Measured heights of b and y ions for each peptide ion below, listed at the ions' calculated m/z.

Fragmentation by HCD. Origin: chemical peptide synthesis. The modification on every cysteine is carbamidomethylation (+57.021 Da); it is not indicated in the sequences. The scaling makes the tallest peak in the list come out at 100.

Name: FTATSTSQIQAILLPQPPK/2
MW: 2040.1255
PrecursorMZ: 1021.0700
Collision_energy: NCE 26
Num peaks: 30
147.11 1 y1
244.17 2 y2
249.12 2 b2
341.22 77 y3
421.21 7 b4
469.28 2 y4
508.24 2 b5
566.33 100 y5
609.29 2 b6
679.41 39 y6
792.50 34 y7
824.38 8 b8
861.49 7 y16^2
897.01 4 y17^2
905.58 19 y8
937.46 13 b9
947.54 2 y18^2
976.62 25 y9
1065.52 6 b10
1104.68 47 y10
1136.56 7 b11
1217.76 27 y11
1249.64 11 b12
1345.82 14 y12
1362.73 11 b13
1432.85 18 y13
1475.81 12 b14
1533.90 8 y14
1620.93 5 y15
1700.92 3 b16

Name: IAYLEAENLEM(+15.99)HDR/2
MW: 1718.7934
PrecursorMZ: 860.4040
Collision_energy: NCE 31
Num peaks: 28
175.12 21 y1
185.13 47 b2
290.15 11 y2
348.19 100 b3
427.20 20 y3
461.28 8 b4
465.71 2 y7^2
565.75 11 y9^2
574.24 17 y4
590.32 6 b5
630.27 13 y10^2
661.36 5 b6
686.81 24 y11^2
703.28 26 y5
768.34 21 y12^2
790.40 2 b7
803.86 12 y13^2
816.37 18 y6
904.44 4 b8
930.41 38 y7
1017.53 3 b9
1059.45 43 y8
1130.49 69 y9
1259.53 69 y10
1372.62 29 y11
1535.68 10 y12
1545.69 1 b13
1606.72 2 y13

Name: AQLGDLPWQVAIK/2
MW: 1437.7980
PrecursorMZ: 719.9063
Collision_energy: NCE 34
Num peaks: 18
147.11 9 y1
200.10 100 b2
260.20 4 y2
313.19 10 b3
331.23 11 y3
370.21 1 b4
421.25 6 y7^2
430.30 14 y4
485.24 4 b5
558.36 10 y5
598.32 3 b6
695.37 14 b7
744.44 7 y6
841.49 74 y7
954.58 19 y8
1069.60 8 y9
1126.63 40 y10
1239.71 30 y11

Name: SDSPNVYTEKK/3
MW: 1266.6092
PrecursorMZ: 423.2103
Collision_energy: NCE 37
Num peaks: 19
138.11 1 y2^2
147.11 40 y1
203.07 100 b2
253.15 2 y4^2
275.21 88 y2
290.10 15 b3
387.15 5 b4
404.25 24 y3
441.24 2 y7^2
489.77 17 y8^2
501.19 8 b5
505.30 77 y4
533.28 3 y9^2
561.26 2 b10^2
600.26 4 b6
668.36 83 y5
767.43 32 y6
881.47 41 y7
978.53 7 y8

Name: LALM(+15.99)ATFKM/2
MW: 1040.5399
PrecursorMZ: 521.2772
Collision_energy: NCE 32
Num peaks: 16
150.06 41 y1
185.13 95 b2
278.15 46 y2
298.21 19 b3
372.67 10 y6^2
425.22 23 y3
429.22 39 y7^2
445.25 9 b4
516.29 9 b5
526.27 22 y4
597.31 66 y5
617.33 5 b6
744.34 89 y6
764.40 7 b7
857.43 100 y7
928.46 74 y8

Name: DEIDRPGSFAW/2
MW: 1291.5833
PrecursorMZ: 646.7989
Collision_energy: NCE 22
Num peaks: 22
205.10 100 y1
245.08 47 b2
276.13 41 y2
358.16 9 b3
423.20 7 y3
435.70 1 b8^2
473.19 4 b4
509.24 14 b9^2
510.23 2 y4
524.76 15 y9^2
544.75 35 b10^2
589.29 1 y10^2
629.29 39 b5
664.31 31 y6
726.34 1 b6
783.36 3 b7
820.41 8 y7
870.40 13 b8
935.44 30 y8
1017.46 32 b9
1048.52 20 y9
1088.50 87 b10

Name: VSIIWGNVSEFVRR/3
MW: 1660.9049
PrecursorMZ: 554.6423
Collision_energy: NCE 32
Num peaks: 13
175.12 7 y1
187.11 11 b2
300.19 6 b3
413.28 2 b4
503.78 2 y8^2
532.29 34 y9^2
577.36 1 y4
599.36 1 b5
625.33 100 y10^2
681.87 72 y11^2
738.41 33 y12^2
781.93 38 y13^2
1232.63 1 b11

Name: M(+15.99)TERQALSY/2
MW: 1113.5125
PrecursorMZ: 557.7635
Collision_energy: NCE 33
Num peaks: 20
182.08 87 y1
249.09 6 b2
269.11 100 y2
331.65 34 b5^2
367.17 39 b6^2
369.20 2 y6^2
378.13 1 b3
382.20 3 y3
423.71 2 b7^2
453.23 1 y4
467.23 7 b8^2
534.23 7 b4
581.29 1 y5
662.29 18 b5
733.33 86 b6
737.39 6 y6
846.41 72 b7
866.44 12 y7
933.45 20 b8
967.48 5 y8